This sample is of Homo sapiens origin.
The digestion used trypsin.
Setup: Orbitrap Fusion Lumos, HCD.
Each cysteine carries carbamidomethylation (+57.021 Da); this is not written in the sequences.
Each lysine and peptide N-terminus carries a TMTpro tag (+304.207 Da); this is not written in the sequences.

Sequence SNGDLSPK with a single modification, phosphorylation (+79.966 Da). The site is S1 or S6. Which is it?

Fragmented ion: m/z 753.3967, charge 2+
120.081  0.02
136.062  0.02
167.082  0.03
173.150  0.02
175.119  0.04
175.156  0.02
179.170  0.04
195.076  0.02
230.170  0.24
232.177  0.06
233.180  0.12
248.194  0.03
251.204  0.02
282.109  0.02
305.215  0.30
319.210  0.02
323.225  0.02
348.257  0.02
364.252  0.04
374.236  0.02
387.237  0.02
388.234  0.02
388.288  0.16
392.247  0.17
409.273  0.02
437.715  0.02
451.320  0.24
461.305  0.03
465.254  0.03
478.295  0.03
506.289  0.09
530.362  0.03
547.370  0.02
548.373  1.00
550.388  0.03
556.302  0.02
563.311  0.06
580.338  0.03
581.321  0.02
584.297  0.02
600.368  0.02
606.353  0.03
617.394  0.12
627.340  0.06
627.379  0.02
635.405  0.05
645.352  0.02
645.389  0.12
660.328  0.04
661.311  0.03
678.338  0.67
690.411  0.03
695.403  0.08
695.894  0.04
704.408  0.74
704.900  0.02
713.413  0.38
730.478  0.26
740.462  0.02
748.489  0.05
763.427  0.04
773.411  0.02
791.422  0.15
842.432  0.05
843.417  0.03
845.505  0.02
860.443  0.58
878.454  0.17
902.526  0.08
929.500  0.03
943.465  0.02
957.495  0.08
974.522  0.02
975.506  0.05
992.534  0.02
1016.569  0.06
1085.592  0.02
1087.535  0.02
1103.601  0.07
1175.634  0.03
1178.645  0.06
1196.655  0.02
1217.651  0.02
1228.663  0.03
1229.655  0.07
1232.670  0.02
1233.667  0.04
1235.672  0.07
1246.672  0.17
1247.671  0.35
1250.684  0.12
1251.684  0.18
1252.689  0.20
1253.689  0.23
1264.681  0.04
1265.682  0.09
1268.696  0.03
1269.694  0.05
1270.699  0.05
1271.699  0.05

The peptide is SNGDLS(ph)PK; the site is S6. The ion evidence from b(1)+ at 392.247, b(4)+ at 678.338 and b(5)+ at 791.422 matches a modified S6 and not a modification on S1.

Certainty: 0.99
Assignments: 451.320 is y(1)+ | 548.373 is y(2)+ | 392.247 is b(1)+ | 506.289 is b(2)+ | 563.311 is b(3)+ | 678.338 is b(4)+ | 791.422 is b(5)+ | 530.362 is y(2)-H2O+ | 617.394 is y(3)-H3PO4+ | 730.478 is y(4)-H3PO4+ | 845.505 is y(5)-H3PO4+ | 902.526 is y(6)-H3PO4+ | 1016.569 is y(7)-H3PO4+ | 660.328 is b(4)-H2O+ | 661.311 is b(4)-NH3+ | 773.411 is b(5)-H2O+ | 860.443 is b(6)-H3PO4+ | 957.495 is b(7)-H3PO4+ | 364.252 is a(1)+ | 478.295 is a(2)+ | 763.427 is a(5)+ | 704.408 is precursor-H3PO4++ | 305.215 is cleaved tag